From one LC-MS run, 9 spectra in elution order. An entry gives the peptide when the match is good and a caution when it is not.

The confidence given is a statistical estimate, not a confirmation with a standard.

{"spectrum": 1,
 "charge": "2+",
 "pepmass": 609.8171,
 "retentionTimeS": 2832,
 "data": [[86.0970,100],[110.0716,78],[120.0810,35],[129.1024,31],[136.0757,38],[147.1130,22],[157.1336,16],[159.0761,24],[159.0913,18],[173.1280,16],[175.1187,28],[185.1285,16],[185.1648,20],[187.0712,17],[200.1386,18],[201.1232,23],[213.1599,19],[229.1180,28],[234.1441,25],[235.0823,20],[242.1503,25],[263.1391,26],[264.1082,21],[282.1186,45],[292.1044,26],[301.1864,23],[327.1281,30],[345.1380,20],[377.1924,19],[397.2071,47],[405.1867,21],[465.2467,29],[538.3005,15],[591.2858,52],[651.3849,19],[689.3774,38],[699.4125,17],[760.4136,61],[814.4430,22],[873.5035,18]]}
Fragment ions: 86.0970 is immonium L/I; 110.0716 is immonium H; 136.0757 is immonium Y; 175.1187 is y1; 235.0823 is b2; 264.1082 is a3; 292.1044 is b3; 377.1924 is a4; 405.1867 is b4; 538.3005 is y4; 651.3849 is y5; 814.4430 is y6
Leading candidate: HN(-17.03)GLYLYLSR
ID confidence: 0.70

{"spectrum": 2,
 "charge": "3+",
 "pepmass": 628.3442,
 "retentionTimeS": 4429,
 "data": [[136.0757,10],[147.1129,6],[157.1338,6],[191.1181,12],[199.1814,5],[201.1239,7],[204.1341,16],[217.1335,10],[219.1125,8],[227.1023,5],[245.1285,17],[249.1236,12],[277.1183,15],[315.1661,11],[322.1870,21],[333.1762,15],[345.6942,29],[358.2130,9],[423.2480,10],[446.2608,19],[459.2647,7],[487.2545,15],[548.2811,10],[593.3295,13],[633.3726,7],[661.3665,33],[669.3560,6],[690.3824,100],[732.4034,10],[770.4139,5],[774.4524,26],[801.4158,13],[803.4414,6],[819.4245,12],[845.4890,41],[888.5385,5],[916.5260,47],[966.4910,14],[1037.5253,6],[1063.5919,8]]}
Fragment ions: 147.1129 is y1; 157.1338 is a2; 191.1181 is internal AF-CO; 204.1341 is y2; 217.1335 is internal PF-CO; 219.1125 is internal AF; 227.1023 is internal PE; 245.1285 is internal PF; 249.1236 is internal FE-CO; 277.1183 is internal FE; 315.1661 is y3-H2O; 322.1870 is b3; 333.1762 is y3; 345.6942 is y6 2+; 358.2130 is internal PFL; 423.2480 is b8 2+; 446.2608 is y4; 487.2545 is internal EPFL; 548.2811 is b5; 593.3295 is y5; 633.3726 is a6; 661.3665 is b6; 690.3824 is y6; 774.4524 is b7; 801.4158 is y7-H2O; 819.4245 is y7; 845.4890 is b8; 916.5260 is b9; 966.4910 is y8; 1037.5253 is y9; 1063.5919 is b10
Leading candidate: IAHPEILAAFEPFLEGK via the M+1 peak
ID confidence: 0.99
Formula: C90H136N20O24; Cleavages seen: 13 of 16; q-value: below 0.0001; Order not fixed by the main ion series: I1-H3, P4-E5

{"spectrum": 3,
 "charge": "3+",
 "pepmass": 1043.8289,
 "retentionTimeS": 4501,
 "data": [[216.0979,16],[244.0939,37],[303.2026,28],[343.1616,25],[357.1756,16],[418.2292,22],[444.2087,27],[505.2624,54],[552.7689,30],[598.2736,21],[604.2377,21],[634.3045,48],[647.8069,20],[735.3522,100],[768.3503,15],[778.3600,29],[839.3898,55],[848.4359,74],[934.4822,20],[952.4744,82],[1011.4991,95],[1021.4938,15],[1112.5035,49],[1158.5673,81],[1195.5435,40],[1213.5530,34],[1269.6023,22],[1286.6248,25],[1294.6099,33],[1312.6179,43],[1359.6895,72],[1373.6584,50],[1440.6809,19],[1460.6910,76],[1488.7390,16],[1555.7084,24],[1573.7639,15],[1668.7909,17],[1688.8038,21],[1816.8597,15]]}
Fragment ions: 216.0979 is internal SQ; 244.0939 is internal QD; 303.2026 is y3; 343.1616 is internal VQD; 357.1756 is internal QDL; 418.2292 is y4; 444.2087 is internal TVQD; 505.2624 is y5; 598.2736 is b11-H2O 2+; 634.3045 is y6; 647.8069 is b12-H2O 2+; 735.3522 is y7; 768.3503 is b7; 778.3600 is b14 2+; 839.3898 is b8; 848.4359 is y8; 952.4744 is b9; 1011.4991 is y9; 1112.5035 is b10; 1158.5673 is y10; 1195.5435 is b11-H2O; 1213.5530 is b11; 1269.6023 is y11-NH3; 1286.6248 is y11; 1294.6099 is b12-H2O; 1312.6179 is b12; 1373.6584 is y12; 1440.6809 is b13; 1460.6910 is y13; 1555.7084 is b14; 1573.7639 is y14; 1668.7909 is b15; 1688.8038 is y15; 1816.8597 is y16
Leading candidate: SVTLHDDALC(+57.02)TVQDLSSQFYLTESDVGK via the M+1 peak
ID confidence: 0.99
Formula: C134H210N34O50S; Cleavages seen: 19 of 27; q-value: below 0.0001; Order not fixed by the main ion series: S1-D7, V26-K28

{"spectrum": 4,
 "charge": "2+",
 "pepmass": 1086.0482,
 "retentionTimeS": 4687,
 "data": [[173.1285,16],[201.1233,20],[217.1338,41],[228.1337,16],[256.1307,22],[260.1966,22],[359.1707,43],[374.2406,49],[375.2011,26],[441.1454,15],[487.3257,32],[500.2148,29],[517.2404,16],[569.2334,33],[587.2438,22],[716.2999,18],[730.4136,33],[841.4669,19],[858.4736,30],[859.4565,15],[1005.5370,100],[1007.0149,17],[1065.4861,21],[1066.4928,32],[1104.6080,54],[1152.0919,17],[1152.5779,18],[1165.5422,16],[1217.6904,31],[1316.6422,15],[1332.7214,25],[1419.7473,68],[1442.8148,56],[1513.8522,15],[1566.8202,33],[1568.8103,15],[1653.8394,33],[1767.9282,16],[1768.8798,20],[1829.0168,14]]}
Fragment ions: 228.1337 is a3; 256.1307 is b3; 260.1966 is y2; 359.1707 is internal PFN; 374.2406 is y3; 375.2011 is internal VFQ; 487.3257 is y4; 500.2148 is b5-NH3; 517.2404 is b5; 587.2438 is b6-NH3; 730.4136 is y6; 858.4736 is y7; 1005.5370 is y8; 1066.4928 is b10; 1104.6080 is y9; 1165.5422 is b11; 1217.6904 is y10; 1332.7214 is y11; 1419.7473 is y12; 1566.8202 is y13; 1653.8394 is y14
Leading candidate: TGPFNSFSDLVFQNEINLK via the M+1 peak
ID confidence: 0.99
Formula: C99H148N24O31; Cleavages seen: 13 of 18; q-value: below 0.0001; Order not fixed by the main ion series: T1-P3, F4-N5, N14-E15, L18-K19

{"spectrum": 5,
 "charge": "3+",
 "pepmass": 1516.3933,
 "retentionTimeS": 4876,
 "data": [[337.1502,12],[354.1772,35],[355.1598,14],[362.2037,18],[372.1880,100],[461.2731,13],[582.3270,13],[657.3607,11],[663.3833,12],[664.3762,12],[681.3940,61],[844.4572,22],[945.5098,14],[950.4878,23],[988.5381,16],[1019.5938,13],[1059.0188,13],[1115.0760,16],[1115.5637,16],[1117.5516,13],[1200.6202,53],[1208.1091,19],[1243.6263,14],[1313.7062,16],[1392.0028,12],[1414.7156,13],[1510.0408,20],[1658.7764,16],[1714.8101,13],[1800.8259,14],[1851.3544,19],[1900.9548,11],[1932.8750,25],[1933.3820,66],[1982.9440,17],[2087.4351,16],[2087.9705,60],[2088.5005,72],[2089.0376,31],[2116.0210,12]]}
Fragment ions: 354.1772 is b3-H2O; 355.1598 is b3-NH3; 362.2037 is y3; 372.1880 is b3; 461.2731 is y4; 582.3270 is b5; 657.3607 is y11 2+; 663.3833 is b6-H2O; 681.3940 is b6; 844.4572 is b7; 945.5098 is b8; 988.5381 is y8; 1059.0188 is y18 2+; 1115.5637 is y19 2+; 1117.5516 is b10; 1200.6202 is y10; 1313.7062 is y11; 1414.7156 is y24 2+; 1658.7764 is y28 2+; 1900.9548 is y16; 1982.9440 is y34 2+
Leading candidate: NKEPLVYTGDIEDEDEVLAWLTDEN(+0.98)TLEIPDRIEEVNTK via the M+1 peak
ID confidence: 0.85
Formula: C198H309N47O75; Cleavages seen: 16 of 38; Order not fixed by the main ion series: N1-E3, P4-L5, G9-D10, E12-D15, E16-W20, T22-D23, E24-E28, P30-D31, R32-E35, N37-K39

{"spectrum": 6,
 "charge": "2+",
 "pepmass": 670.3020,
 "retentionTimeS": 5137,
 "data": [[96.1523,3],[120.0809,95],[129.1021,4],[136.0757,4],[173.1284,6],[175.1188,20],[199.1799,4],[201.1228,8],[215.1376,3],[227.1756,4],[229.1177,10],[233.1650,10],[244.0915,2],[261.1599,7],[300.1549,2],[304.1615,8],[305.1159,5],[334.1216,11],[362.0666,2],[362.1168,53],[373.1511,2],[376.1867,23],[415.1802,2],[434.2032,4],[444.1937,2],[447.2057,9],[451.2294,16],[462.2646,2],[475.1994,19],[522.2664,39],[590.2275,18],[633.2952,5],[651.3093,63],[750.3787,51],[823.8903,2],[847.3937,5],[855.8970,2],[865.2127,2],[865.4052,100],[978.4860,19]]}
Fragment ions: 120.0809 is immonium F; 175.1188 is y1; 201.1228 is internal LD-CO; 229.1177 is internal LD; 233.1650 is internal FL-CO; 261.1599 is internal FL; 300.1549 is internal VEA; 304.1615 is y2; 334.1216 is a3; 362.1168 is b3; 376.1867 is internal FLD; 415.1802 is internal DVEA; 434.2032 is y3-NH3; 447.2057 is a4; 451.2294 is y3; 475.1994 is b4; 522.2664 is y4; 590.2275 is b5; 633.2952 is y5-H2O; 651.3093 is y5; 750.3787 is y6; 847.3937 is y7-H2O; 865.4052 is y7; 978.4860 is y8
Leading candidate: C(+39.99)AFLDVEAFER
ID confidence: 0.70

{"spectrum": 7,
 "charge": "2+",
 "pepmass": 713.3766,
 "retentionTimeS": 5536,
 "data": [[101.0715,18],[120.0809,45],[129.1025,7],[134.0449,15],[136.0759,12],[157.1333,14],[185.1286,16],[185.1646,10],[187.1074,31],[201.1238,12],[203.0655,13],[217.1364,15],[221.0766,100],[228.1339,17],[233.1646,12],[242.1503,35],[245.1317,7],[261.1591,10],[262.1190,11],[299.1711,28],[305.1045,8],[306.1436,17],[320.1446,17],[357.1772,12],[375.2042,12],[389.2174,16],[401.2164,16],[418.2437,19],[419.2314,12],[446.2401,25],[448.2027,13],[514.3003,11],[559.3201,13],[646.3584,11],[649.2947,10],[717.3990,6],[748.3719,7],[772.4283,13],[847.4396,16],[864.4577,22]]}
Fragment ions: 120.0809 is immonium F; 129.1025 is y1-H2O; 201.1238 is b2; 261.1591 is y2; 446.2401 is y4
Leading candidate: TVSRFTWTNANK via the M+1 peak
ID confidence: 0.35

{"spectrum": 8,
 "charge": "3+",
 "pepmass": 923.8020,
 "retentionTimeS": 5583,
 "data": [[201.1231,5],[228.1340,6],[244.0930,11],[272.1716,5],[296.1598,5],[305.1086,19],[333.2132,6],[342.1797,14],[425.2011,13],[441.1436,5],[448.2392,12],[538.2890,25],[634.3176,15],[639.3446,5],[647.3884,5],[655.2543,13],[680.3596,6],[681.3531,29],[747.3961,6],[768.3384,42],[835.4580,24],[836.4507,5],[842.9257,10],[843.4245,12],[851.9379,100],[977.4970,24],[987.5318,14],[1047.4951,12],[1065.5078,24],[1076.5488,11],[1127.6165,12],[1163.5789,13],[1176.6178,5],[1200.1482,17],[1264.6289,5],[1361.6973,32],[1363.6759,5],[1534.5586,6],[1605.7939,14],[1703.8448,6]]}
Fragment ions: 201.1231 is internal SL; 296.1598 is internal PPT; 333.2132 is y3; 342.1797 is internal PPF; 425.2011 is internal PPTE; 448.2392 is y4; 538.2890 is internal PPTEL; 634.3176 is y5; 639.3446 is internal PSLPPF; 655.2543 is b6; 681.3531 is y12 2+; 747.3961 is y6; 768.3384 is b7; 842.9257 is y15-H2O 2+; 843.4245 is y15-NH3 2+; 851.9379 is y15 2+; 977.4970 is y8; 1047.4951 is b10-H2O; 1065.5078 is b10; 1076.5488 is y9; 1163.5789 is y10; 1264.6289 is y11; 1361.6973 is y12; 1605.7939 is y14
Leading candidate: DDPPTELPSLPPFPTSVTELWDSVK via the M+2 peak
ID confidence: 0.99
Formula: C127H191N27O42; Cleavages seen: 13 of 24; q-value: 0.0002; Order not fixed by the main ion series: D1-E6, P8-L10, P12-F13, T18-E19, S23-K25

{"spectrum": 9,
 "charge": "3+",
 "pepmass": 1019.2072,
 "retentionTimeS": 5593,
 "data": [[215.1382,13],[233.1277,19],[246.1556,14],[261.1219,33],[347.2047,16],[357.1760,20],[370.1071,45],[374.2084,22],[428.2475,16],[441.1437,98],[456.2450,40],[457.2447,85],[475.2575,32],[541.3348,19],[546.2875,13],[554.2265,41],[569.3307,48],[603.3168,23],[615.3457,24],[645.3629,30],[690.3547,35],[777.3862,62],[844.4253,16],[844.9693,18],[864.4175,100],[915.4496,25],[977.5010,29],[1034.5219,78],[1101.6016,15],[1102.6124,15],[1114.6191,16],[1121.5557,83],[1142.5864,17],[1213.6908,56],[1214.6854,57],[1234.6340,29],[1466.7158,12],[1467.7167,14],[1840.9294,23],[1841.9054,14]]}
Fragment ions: 215.1382 is internal TL; 233.1277 is internal PY-CO; 246.1556 is y2; 261.1219 is internal PY; 347.2047 is y3; 357.1760 is b4; 374.2084 is internal PYI; 428.2475 is a5; 456.2450 is b5; 457.2447 is y4-H2O; 475.2575 is y4; 541.3348 is a6; 569.3307 is b6; 603.3168 is y5; 645.3629 is internal PSTLFV; 690.3547 is y6; 777.3862 is y7; 864.4175 is y8; 977.5010 is y9; 1034.5219 is y10; 1114.6191 is b11; 1121.5557 is y11; 1213.6908 is b12; 1214.6854 is b12 iso1; 1234.6340 is y12; 1466.7158 is y14; 1467.7167 is y14 iso1
Leading candidate: LAGDVLPSTLFVPYITMLSGLSSSQQTAR via the M+3 peak
ID confidence: 0.99
Formula: C136H222N34O43S; Cleavages seen: 17 of 28; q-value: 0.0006; Order not fixed by the main ion series: L1-D4, P7-F11, P13-I15, T16-M17, A28-R29

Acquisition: The material is from Psylliodes chrysocephalus. Experimental condition: material: whole body, adult females (pool of 4). Cleavage enzyme: trypsin. Tandem mass spectra were obtained on Q Exactive by means of HCD fragmentation.